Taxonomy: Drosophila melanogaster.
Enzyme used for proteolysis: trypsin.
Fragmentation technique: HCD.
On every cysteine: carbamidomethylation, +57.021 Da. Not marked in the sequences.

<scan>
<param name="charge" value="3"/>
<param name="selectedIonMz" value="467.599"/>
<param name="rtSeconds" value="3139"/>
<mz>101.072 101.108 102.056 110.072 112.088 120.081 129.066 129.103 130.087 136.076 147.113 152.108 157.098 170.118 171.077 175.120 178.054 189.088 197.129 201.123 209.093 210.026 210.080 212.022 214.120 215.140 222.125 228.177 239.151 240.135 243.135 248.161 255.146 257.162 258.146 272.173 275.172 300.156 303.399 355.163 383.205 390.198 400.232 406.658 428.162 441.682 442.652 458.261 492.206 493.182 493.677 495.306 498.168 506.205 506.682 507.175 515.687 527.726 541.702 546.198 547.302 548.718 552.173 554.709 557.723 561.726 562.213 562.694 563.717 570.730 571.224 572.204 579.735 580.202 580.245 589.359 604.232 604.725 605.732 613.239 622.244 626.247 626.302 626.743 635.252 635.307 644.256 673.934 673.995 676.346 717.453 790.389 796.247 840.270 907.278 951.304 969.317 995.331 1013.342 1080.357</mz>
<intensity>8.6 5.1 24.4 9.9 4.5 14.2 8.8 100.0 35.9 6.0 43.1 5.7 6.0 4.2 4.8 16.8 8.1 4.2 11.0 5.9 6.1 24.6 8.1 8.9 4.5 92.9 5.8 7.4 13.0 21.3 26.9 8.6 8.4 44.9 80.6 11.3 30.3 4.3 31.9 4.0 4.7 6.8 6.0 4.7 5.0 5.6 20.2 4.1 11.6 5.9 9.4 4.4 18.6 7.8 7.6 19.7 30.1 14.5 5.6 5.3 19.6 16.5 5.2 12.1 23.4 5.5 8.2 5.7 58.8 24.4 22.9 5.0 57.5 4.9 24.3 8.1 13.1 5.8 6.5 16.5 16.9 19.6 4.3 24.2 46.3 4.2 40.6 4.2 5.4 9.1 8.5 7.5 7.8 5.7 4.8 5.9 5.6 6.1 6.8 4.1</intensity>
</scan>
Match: RKVVQNEFQPR
Reliability: strong, 90%
Not ruled out: none
Explained intensity: 9%
Species: Drosophila melanogaster
Neutral mass: 1399.775 Da
Residues whose order the peaks leave open: R1-Q5
Fragment assignments:
ion	m/z
immonium Q	101.072
immonium K	101.108
immonium E	102.056
immonium R-17	112.088
immonium F	120.081
y1	175.120
y2-17	255.146
y2	272.173
y3-17	383.205
y3	400.232
y4	547.302
y5	676.346
y6	790.389